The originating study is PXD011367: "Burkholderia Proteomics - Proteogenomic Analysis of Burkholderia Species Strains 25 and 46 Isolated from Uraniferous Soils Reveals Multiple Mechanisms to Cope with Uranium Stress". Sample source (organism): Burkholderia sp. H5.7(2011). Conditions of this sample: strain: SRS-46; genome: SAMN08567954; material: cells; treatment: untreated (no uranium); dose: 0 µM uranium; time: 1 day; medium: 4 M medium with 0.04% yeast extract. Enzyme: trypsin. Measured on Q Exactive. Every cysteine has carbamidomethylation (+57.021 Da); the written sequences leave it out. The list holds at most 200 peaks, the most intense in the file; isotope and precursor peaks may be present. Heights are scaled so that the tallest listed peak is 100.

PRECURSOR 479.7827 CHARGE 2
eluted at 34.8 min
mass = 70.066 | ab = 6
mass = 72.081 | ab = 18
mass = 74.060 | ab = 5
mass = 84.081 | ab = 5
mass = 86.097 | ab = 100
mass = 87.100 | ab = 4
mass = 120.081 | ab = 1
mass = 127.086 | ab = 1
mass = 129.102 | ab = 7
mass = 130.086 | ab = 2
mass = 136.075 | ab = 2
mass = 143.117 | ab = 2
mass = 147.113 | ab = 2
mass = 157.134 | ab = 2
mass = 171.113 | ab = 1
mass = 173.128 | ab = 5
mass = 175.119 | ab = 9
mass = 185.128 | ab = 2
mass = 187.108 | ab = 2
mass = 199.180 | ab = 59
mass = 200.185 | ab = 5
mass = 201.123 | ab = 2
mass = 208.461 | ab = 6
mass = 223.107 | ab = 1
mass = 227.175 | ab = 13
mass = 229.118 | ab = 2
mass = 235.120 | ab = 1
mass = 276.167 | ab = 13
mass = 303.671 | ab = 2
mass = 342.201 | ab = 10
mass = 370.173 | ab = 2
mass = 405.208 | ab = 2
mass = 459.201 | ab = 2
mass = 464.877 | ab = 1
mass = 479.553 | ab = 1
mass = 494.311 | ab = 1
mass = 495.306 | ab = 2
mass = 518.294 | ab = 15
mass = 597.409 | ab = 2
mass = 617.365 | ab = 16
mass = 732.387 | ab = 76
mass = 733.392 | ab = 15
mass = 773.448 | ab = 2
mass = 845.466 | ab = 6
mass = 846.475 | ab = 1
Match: LIDVIETR, probability 99%
PTMs: none
Chemical formula: C42H75N11O14
Precursor error: +1.4 ppm
Matched intensity: 85%
Cleavages seen: 7 of 7
Measured neutral mass: 957.551 Da
Residues whose order the peaks leave open: none
Marked peaks: 72.081 imm. V, 74.060 imm. T, 86.097 imm. L/I, 87.100 imm. L/I isotope, 175.119 y1, 199.180 a2, 200.185 a2 isotope, 201.123 internal ID-CO, 227.175 b2, 229.118 internal ID, 276.167 y2, 342.201 b3, 405.208 y3, 518.294 y4, 617.365 y5, 732.387 y6, 733.392 y6 isotope, 845.466 y7, 846.475 y7 isotope